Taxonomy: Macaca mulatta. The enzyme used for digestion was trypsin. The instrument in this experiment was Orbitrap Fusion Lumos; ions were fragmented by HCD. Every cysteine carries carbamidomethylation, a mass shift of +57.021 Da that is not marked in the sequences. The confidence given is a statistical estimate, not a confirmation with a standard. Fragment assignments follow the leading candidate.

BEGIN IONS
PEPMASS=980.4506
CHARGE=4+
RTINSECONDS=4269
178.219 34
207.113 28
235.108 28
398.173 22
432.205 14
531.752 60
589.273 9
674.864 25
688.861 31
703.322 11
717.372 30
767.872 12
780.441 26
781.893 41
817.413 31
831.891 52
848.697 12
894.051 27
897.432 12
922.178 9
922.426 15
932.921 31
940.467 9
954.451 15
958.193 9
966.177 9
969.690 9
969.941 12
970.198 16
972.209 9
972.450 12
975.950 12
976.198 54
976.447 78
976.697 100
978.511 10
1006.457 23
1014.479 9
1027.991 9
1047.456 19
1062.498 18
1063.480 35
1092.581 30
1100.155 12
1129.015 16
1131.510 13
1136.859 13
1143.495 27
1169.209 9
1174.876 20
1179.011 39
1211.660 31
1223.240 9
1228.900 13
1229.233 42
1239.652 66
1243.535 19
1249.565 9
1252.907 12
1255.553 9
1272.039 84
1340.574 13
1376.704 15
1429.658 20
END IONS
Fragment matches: 432.205 y3 +PCR; 1062.498 y8; 531.752 y8²⁺; 703.322 y11²⁺ +VED; 831.891 y13²⁺ +KE; 932.921 y15²⁺ +SD; 1006.457 y16²⁺ +F; 1063.480 y17²⁺ +N; 1143.495 y18²⁺ +C; 1179.011 y19²⁺ +A; 1243.535 y20²⁺ +E; 1272.039 y21²⁺ +G; 1340.574 y22²⁺ +H; 894.051 y22³⁺; 1136.859 y28³⁺; 1228.900 y30³⁺ +YL; 235.108 b2 +YA; 398.173 b3 +Y; 780.441 b6 +LLR; 1092.581 b9 +PSQ; 1239.652 b10 +F; 1376.704 b11 +H; 688.861 b11²⁺; 717.372 b12²⁺ +G; 781.893 b13²⁺ +E; 817.413 b14²⁺ +A; 897.432 b15²⁺ +C; 954.451 b16²⁺ +N; 1027.991 b17²⁺ +F; 1129.015 b19²⁺ +SD; 207.113 a2; 1211.660 a10; 975.950 precursor-H2O⁴⁺; 976.198 precursor-NH3⁴⁺; 976.447 precursor-NH3⁴⁺ iso1; 976.697 precursor-NH3⁴⁺ iso2; 1229.233 y30³⁺ iso1
Match: YAYLLRPSQFHGEACNFSDKEVEDCVTNRPCR
Confidence: leaning, 75%
Alternative assignments: none in contention
Precursor neutral mass: 3917.773 Da